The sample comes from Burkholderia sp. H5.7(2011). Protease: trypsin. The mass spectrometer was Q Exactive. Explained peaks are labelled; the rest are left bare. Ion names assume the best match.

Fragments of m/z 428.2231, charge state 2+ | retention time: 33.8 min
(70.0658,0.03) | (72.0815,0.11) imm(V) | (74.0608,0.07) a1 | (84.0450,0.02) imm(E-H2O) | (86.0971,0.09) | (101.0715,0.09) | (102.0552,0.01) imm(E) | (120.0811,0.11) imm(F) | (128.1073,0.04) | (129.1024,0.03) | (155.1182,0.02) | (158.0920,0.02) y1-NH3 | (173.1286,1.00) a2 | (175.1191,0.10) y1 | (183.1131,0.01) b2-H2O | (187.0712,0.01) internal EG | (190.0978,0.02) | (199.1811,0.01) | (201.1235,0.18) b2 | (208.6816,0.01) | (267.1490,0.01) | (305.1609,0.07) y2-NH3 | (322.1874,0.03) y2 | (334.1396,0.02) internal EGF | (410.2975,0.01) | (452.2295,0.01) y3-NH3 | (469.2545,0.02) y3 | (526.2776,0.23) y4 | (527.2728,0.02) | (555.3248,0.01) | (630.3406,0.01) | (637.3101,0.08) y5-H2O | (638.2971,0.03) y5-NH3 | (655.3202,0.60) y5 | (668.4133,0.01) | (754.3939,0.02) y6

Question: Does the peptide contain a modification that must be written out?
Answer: Negative.

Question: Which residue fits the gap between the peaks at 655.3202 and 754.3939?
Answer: The separation is 99.0737, consistent with valine (V) at residue mass 99.0684.

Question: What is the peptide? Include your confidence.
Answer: TVEGFFR
Certainty: 0.99

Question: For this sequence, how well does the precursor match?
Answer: m/z (calc) = 428.2216; error = +3.5 ppm.